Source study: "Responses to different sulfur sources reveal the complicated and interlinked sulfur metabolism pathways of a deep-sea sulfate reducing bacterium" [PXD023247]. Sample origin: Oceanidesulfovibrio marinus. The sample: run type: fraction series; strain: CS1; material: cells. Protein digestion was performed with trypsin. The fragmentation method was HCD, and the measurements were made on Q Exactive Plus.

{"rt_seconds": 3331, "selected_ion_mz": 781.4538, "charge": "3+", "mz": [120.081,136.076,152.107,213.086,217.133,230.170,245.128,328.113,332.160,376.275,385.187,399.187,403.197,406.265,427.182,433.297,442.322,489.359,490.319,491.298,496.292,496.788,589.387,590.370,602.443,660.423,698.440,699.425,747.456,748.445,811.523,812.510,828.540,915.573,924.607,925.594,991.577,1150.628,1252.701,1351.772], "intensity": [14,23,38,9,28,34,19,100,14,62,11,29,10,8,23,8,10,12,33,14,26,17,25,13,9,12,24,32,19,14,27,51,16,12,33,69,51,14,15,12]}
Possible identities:
* [+229.1629]-VIAGQ[+0.9840]LLPDDVPFSAVNK[+229.1629], more likely than not, 80%
* none of these, less likely, 20%
Precursor neutral mass: 2341.340 Da
Annotation: 120.081 -> imm F, 213.086 -> internal-PD, 217.133 -> internal-PF-CO, 230.170 -> intact tag, 245.128 -> internal-PF, 328.113 -> internal-PDD, 332.160 -> internal-PFS, 376.275 -> y(1), 403.197 -> internal-PFSA, 427.182 -> internal-PDDV, 442.322 -> b(2), 490.319 -> y(2), 496.292 -> y(7)++, 589.387 -> y(3), 660.423 -> y(4), 699.425 -> b(5), 747.456 -> y(5), 812.510 -> b(6), 925.594 -> b(7), 991.577 -> y(7), 1252.701 -> b(10), 1351.772 -> b(11)